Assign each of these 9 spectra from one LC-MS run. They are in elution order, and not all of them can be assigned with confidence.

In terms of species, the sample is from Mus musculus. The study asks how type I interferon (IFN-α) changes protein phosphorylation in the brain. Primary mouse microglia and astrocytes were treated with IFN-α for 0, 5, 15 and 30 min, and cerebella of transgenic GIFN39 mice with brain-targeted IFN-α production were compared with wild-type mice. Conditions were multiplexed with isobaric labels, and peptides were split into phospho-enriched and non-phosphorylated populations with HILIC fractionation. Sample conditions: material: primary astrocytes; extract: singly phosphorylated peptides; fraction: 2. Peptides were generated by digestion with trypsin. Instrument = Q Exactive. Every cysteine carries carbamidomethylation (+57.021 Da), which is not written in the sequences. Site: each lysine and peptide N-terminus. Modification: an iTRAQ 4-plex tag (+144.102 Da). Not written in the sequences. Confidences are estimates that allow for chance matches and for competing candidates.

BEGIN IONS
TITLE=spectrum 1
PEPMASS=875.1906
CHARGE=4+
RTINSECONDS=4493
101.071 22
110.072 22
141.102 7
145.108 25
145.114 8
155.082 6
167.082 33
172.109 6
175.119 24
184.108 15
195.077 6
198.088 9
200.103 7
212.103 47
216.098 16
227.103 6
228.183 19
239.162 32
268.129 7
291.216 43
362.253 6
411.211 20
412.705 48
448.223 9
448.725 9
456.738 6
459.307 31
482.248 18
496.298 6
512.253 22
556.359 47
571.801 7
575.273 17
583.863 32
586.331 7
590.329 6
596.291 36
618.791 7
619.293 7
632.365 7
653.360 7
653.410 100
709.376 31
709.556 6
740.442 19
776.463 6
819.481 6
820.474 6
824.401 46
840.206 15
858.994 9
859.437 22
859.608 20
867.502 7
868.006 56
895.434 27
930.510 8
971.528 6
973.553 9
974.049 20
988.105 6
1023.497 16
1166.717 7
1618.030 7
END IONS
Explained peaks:
291.216 → y_1
362.253 → y_2
459.307 → y_3
556.359 → y_4
653.410 → y_5
740.442 → y_6
1166.717 → y_9
583.863 → y_9(2+)
411.211 → b_2
482.248 → b_3
596.291 → b_4
709.376 → b_5
824.401 → b_6
412.705 → b_6(2+)
895.434 → b_7
448.223 → b_7(2+)
1023.497 → b_8
512.253 → b_8(2+)
819.481 → y_14-H3PO4(2+)
868.006 → y_15-H3PO4(2+)
973.553 → y_17-H3PO4(2+)
575.273 → b_10-H2O(2+)
618.791 → b_11-H2O(2+)
155.082 → internal-PG
172.109 → internal-AQ-CO
184.108 → internal-PN-CO
198.088 → internal-QS-H2O
200.103 → internal-AQ
212.103 → internal-PN
216.098 → internal-QS
101.071 → imm Q
110.072 → imm H
145.108 → whole tag
448.725 → b_7(2+)+i
619.293 → b_11-H2O(2+)+i
974.049 → y_17-H3PO4(2+)+i
Proposed sequence: EHANIDAQSGSQAPNPSTTIS[Phospho]PGKSPPPAK via the M+1 peak (45%) / EHANIDAQSGSQAPNPS[Phospho]TTISPGKSPPPAK via the M+1 peak (20%) / EHANIDAQSGSQAPNPST[Phospho]TISPGKSPPPAK via the M+1 peak (10%) / EHANIDAQSGSQAPNPSTT[Phospho]ISPGKSPPPAK via the M+1 peak (10%)
Source protein: NAD-dependent protein deacetylase sirtuin-2 (Sirt2, Q8VDQ8)
Residues: 348-377

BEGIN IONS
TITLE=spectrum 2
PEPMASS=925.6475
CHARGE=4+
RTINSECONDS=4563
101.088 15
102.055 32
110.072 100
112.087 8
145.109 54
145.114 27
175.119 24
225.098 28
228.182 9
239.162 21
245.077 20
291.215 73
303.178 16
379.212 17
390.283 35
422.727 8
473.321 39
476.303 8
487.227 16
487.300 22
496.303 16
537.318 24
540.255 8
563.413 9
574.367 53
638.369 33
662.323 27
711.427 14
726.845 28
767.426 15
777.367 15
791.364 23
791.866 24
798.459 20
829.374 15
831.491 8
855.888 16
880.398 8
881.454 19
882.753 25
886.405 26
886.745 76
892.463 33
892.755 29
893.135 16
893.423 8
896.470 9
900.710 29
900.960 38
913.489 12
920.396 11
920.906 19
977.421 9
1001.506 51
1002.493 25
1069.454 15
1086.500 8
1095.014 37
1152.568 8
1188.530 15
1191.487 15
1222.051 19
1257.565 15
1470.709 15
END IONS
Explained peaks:
291.215 → y_1
390.283 → y_2
537.318 → y_3
638.369 → y_4
540.255 → b_3
662.323 → b_9(2+)
726.845 → b_10(2+)
791.364 → b_11(2+)
855.888 → b_12(2+)
977.421 → b_14(2+)
473.321 → y_3-CH4SO
574.367 → y_4-CH4SO
711.427 → y_5-CH4SO
379.212 → y_5-H2O(2+)
798.459 → y_6-CH4SO
422.727 → y_6-H2O(2+)
913.489 → y_7-CH4SO
1069.454 → b_16-H3PO4(2+)
1191.487 → b_18-H3PO4(2+)
102.055 → imm E
110.072 → imm H
112.087 → imm R-NH3
145.109 → whole tag
791.866 → b_11(2+)+i
Proposed sequence: HEEQQRELEEEEENS[Phospho]DEDELDSHTM[Oxidation]VK via the M+1 peak (90%) / HEEQQRELEEEEENSDEDELDS[Phospho]HTM[Oxidation]VK via the M+1 peak (5%)
Chemical formula: C140[13C]6H229N40[15N]2O66PS
Source protein: Serine/threonine-protein kinase 3 (Stk3, Q9JI10)
Residues: 302-328

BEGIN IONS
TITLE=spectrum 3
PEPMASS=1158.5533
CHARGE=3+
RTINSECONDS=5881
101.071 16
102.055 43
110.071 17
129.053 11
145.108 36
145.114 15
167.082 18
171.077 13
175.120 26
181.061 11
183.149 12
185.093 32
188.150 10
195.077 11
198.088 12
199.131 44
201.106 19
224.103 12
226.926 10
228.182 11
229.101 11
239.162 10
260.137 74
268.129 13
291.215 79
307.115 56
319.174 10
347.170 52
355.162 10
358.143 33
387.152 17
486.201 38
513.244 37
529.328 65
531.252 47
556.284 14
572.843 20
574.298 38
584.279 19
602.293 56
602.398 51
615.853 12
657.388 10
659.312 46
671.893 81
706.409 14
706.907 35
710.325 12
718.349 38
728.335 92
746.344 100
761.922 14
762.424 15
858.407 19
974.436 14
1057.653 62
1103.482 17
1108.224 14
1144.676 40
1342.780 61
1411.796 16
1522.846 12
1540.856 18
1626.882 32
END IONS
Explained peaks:
291.215 → y_1
602.398 → y_4
1057.653 → y_8
529.328 → y_8(2+)
1144.676 → y_9
572.843 → y_9(2+)
1342.780 → y_11
671.893 → y_11(2+)
260.137 → b_1
347.170 → b_2
531.252 → b_4
602.293 → b_5
659.312 → b_6
746.344 → b_7
974.436 → b_9
1103.482 → b_10
1411.796 → y_12-H3PO4
706.409 → y_12-H3PO4(2+)
1626.882 → y_14-H3PO4
513.244 → b_4-H2O
584.279 → b_5-H2O
728.335 → b_7-H2O
319.174 → a_2
574.298 → a_5
718.349 → a_7
167.082 → internal-SP-H2O
185.093 → internal-SP
201.106 → internal-PM-CO
229.101 → internal-PM
358.143 → internal-PME
486.201 → internal-PMEQ
101.071 → imm Q
102.055 → imm E
145.108 → whole tag
706.907 → y_12-H3PO4(2+)+i
Proposed sequence: DSPSAGSPMEQSESTLSQS[Phospho]PTSPTTRPTLK via the M+1 peak (95%)
Chemical formula: C135[13C]6H235N38[15N]2O57PS
Source protein: Rho guanine nucleotide exchange factor 17 (Arhgef17, Q80U35)
Residues: 498-527

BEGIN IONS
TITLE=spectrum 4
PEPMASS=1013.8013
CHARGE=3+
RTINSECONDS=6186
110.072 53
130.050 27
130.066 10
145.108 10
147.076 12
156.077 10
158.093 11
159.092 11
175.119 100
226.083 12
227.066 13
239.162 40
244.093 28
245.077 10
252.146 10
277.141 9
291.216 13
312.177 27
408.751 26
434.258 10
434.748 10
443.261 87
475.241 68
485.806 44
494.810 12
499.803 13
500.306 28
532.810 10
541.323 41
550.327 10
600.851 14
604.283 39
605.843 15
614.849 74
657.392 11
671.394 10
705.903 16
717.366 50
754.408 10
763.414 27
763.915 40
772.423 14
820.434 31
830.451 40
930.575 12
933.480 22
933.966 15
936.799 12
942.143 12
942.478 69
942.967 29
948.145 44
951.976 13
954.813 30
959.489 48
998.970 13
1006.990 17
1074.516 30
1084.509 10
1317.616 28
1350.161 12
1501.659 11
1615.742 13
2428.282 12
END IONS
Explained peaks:
175.119 → y_1
312.177 → y_2
475.241 → y_3
604.283 → y_4
717.366 → y_5
830.451 → y_6
959.489 → y_7
1074.516 → y_8
1317.616 → y_10
408.751 → b_4(2+)
158.093 → y_1-NH3
942.478 → y_7-NH3
1501.659 → y_12-H3PO4
443.261 → b_5-H3PO4(2+)
499.803 → b_6-H3PO4(2+)
550.327 → b_7-H3PO4(2+)
614.849 → b_8-H3PO4(2+)
671.394 → b_9-H3PO4(2+)
226.083 → internal-NE-H2O
227.066 → internal-ED-H2O
244.093 → internal-NE
245.077 → internal-ED
110.072 → imm H
145.108 → whole tag
500.306 → b_6-H3PO4(2+)+i
Proposed sequence: ERKNS[Phospho]ITEIS[Phospho]DNEDELLEYHR via the M+1 peak (99%)
Chemical formula: C116[13C]6H198N34[15N]2O50P2
Source protein: Pleckstrin homology-like domain family B member 1 (Phldb1, Q6PDH0)
Residues: 576-596

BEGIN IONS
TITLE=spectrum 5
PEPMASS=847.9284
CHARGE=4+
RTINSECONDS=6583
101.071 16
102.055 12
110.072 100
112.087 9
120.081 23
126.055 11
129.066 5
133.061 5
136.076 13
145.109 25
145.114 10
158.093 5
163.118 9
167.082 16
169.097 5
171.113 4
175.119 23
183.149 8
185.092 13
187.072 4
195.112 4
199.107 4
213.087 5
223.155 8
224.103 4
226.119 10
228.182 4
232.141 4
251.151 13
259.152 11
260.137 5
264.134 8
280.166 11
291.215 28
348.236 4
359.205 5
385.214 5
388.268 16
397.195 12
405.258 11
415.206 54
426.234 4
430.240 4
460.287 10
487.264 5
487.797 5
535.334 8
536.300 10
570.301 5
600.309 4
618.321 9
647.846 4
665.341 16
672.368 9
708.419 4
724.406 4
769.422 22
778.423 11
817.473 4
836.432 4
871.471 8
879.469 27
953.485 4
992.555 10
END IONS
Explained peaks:
291.215 → y_1
405.258 → y_2
536.300 → y_3
665.341 → y_4
778.423 → y_5
879.469 → y_6
992.555 → y_7
259.152 → b_1
260.137 → y_3-NH3(2+)
415.206 → b_3-H3PO4
102.055 → imm E
110.072 → imm H
145.109 → whole tag
Proposed sequence: NSS[Phospho]PPPSPNKNNNAVDSGIHLTIEMNK via the M+1 peak (70%) / NS[Phospho]SPPPSPNKNNNAVDSGIHLTIEMNK via the M+1 peak (10%) / NSSPPPS[Phospho]PNKNNNAVDSGIHLTIEMNK via the M+1 peak (5%)
Source protein: Plasma membrane calcium-transporting ATPase 1 (Atp2b1, G5E829)
Residues: 1176-1202

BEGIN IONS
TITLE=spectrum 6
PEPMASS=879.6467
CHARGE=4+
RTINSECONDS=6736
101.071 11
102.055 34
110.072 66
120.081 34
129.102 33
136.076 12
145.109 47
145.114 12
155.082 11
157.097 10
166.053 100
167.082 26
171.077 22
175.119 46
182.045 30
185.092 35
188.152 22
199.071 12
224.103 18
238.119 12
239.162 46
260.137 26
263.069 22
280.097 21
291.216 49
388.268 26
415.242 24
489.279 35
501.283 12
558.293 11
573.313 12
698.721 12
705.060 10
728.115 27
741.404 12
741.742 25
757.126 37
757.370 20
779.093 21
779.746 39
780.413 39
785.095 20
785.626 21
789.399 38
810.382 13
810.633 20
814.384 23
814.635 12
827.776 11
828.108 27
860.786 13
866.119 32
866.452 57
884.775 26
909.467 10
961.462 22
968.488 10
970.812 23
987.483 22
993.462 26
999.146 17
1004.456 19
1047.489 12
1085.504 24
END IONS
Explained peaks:
175.119 → y_1
489.279 → y_5
1004.456 → y_10
415.242 → b_3
573.313 → b_5
789.399 → b_7-H2O
188.152 → a_1
101.071 → imm Q
102.055 → imm E
110.072 → imm H
120.081 → imm F
136.076 → imm Y
145.109 → whole tag
Proposed sequence: AAQSAFSIPSAGGGGGPY[Phospho]GSQDSVHSSPEDSVGAR via the M+1 peak (30%) / AAQSAFS[Phospho]IPSAGGGGGPYGSQDSVHSSPEDSVGAR via the M+1 peak (20%)

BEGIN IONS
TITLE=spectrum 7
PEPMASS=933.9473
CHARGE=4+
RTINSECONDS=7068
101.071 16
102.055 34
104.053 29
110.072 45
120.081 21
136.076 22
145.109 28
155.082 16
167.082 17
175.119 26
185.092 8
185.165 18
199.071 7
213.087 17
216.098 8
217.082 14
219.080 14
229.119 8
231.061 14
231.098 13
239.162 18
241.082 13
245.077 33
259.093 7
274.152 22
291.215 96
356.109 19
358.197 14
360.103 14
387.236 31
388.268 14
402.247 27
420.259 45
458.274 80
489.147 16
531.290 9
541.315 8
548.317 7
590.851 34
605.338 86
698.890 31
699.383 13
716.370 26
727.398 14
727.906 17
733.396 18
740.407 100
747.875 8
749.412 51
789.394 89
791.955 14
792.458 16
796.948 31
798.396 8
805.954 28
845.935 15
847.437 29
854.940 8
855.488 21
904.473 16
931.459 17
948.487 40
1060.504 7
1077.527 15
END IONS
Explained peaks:
291.215 → y_1
420.259 → y_2
548.317 → y_3
605.338 → y_4
733.396 → y_5
847.437 → y_6
948.487 → y_7
1077.527 → y_8
274.152 → b_1
387.236 → b_2
458.274 → b_3
747.875 → b_11(2+)
798.396 → b_12(2+)
854.940 → b_13(2+)
904.473 → b_14(2+)
402.247 → y_2-H2O
531.290 → y_3-NH3
716.370 → y_5-NH3
358.197 → y_5-H2O(2+)
931.459 → y_7-NH3
1060.504 → y_8-NH3
541.315 → b_8-H3PO4(2+)
590.851 → b_9-H3PO4(2+)
698.890 → b_11-H3PO4(2+)
749.412 → b_12-H3PO4(2+)
789.394 → b_12-H2O(2+)
805.954 → b_13-H3PO4(2+)
845.935 → b_13-H2O(2+)
855.488 → b_14-H3PO4(2+)
199.071 → internal-SE-H2O
213.087 → internal-ET-H2O
216.098 → internal-TN
217.082 → internal-SE
229.119 → internal-ID
231.061 → internal-DD
231.098 → internal-ET
241.082 → internal-EE-H2O
245.077 → internal-DE
259.093 → internal-EE
360.103 → internal-DDE
489.147 → internal-DDEE
101.071 → imm Q
102.055 → imm E
104.053 → imm M
145.109 → whole tag
Proposed sequence: ELAPQKGS[Phospho]VSETIVIDDEEDMETNQGQEK via the M+1 peak (98%)
Chemical formula: C144[13C]9H252N38[15N]3O62PS
Source protein: Zinc finger MYM-type protein 2 (Zmym2, Q9CU65)
Residues: 105-133

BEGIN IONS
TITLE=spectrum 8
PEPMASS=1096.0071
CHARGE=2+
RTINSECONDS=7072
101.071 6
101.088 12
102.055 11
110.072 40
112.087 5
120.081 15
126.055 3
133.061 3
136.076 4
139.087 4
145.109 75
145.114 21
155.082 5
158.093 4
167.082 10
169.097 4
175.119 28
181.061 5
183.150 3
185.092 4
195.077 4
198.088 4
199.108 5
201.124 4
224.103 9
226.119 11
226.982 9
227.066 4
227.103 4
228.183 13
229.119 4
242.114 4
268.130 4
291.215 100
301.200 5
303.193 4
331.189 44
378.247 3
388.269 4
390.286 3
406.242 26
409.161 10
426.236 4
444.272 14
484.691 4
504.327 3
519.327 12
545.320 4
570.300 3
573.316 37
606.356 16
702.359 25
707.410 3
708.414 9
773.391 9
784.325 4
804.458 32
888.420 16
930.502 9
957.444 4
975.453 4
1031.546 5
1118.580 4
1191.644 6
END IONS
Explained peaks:
291.215 → y_1
406.242 → y_2
519.327 → y_3
606.356 → y_4
707.410 → y_5
804.458 → y_6
331.189 → b_1
444.272 → b_2
573.316 → b_3
702.359 → b_4
773.391 → b_5
888.420 → b_6
975.453 → b_7
930.502 → y_8-H3PO4
1031.546 → y_9-H3PO4
1118.580 → y_10-H3PO4
957.444 → b_7-H2O
303.193 → a_1
545.320 → a_3
199.108 → internal-PT
201.124 → internal-SI
229.119 → internal-ID
102.055 → imm E
145.109 → whole tag
Proposed sequence: WLEEADSSTGS[Phospho]PTSIDK (90%) / WLEEADSST[Phospho]GSPTSIDK (5%)
Chemical formula: C85[13C]6H144N21[15N]2O37P

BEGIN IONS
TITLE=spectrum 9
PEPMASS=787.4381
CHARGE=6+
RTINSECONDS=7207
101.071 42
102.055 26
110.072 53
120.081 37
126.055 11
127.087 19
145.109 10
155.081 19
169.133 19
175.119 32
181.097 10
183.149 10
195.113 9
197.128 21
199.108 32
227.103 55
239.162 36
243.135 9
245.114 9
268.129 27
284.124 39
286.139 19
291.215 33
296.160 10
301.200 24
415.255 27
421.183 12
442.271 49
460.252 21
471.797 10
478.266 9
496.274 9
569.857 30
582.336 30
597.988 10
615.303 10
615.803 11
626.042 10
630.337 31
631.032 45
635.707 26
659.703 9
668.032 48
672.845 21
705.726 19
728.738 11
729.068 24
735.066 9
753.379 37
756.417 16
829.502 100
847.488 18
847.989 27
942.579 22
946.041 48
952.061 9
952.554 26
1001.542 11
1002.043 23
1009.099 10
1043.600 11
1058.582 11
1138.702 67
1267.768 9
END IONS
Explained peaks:
175.119 → y_1
460.252 → y_4
829.502 → y_6
415.255 → y_6(2+)
942.579 → y_7
471.797 → y_7(2+)
1138.702 → y_9
569.857 → y_9(2+)
946.041 → y_16(2+)
631.032 → y_16(3+)
597.988 → b_12(3+)
630.337 → b_13(3+)
1001.542 → b_14(2+)
668.032 → b_14(3+)
705.726 → b_15(3+)
442.271 → b_6-H3PO4(2+)
847.488 → b_12-H3PO4(2+)
952.554 → b_14-H3PO4(2+)
1009.099 → b_15-H3PO4(2+)
127.087 → internal-GP-CO
155.081 → internal-GP
169.133 → internal-PV-CO
181.097 → internal-TP-H2O
195.113 → internal-PP
197.128 → internal-PV
199.108 → internal-TP
227.103 → internal-PE
243.135 → internal-EL
268.129 → internal-PTS-H2O
284.124 → internal-GPE
286.139 → internal-PTS
296.160 → internal-PPT
496.274 → internal-PPTSI
101.071 → imm Q
102.055 → imm E
145.109 → whole tag
847.989 → b_12-H3PO4(2+)+i
1002.043 → b_14(2+)+i
Proposed sequence: GRPSKS[Phospho]PNKTPEPLISTGPELQPPTSIEQPVIPKPTSR via the M+2 peak (75%) / GRPS[Phospho]KSPNKTPEPLISTGPELQPPTSIEQPVIPKPTSR via the M+2 peak (10%)
Source protein: Mediator of DNA damage checkpoint protein 1 (Mdc1, Q5PSV9)
Residues: 1123-1160